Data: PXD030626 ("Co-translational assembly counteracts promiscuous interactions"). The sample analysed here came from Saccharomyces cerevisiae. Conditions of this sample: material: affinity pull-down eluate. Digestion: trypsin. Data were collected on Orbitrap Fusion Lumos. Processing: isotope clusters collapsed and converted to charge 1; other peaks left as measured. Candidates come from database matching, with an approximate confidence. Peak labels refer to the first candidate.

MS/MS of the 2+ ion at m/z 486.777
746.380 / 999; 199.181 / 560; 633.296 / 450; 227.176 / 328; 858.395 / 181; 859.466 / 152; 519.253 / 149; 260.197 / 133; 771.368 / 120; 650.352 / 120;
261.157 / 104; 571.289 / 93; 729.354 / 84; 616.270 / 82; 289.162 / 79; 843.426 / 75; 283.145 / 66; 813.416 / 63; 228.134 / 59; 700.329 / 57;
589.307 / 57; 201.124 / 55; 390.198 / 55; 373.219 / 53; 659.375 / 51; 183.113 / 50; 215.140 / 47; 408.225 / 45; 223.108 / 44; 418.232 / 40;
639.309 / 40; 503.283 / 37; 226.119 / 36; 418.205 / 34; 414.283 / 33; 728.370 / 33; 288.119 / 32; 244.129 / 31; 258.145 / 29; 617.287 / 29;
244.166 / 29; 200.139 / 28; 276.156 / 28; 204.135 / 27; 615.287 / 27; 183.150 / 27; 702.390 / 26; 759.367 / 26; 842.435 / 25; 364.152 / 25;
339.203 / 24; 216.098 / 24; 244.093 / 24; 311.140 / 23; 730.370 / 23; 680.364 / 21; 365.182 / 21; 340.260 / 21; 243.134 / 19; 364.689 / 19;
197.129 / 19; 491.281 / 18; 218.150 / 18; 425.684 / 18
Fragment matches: {"199.18": "a_2", "200.14": "int. LN-CO", "216.10": "int. NT", "227.18": "b_2", "228.13": "int. LN", "244.09": "int. EN", "289.16": "y_2", "340.26": "b_3", "364.69": "y_6-H2O^2+", "365.18": "y_6-NH3^2+", "418.21": "y_3", "519.25": "y_4", "615.29": "y_5-H2O", "616.27": "y_5-NH3", "633.30": "y_5", "728.37": "y_6-H2O", "729.35": "y_6-NH3", "746.38": "y_6", "842.44": "y_7-NH3", "859.47": "y_7"}
Top hit: LLLNTENR (confidence 0.99)
Calculated monoisotopic mass: 971.5400 Da | Matched intensity: 60% | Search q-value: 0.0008 | From protein: E3 ubiquitin-protein ligase TOM1 (TOM1, Q03280)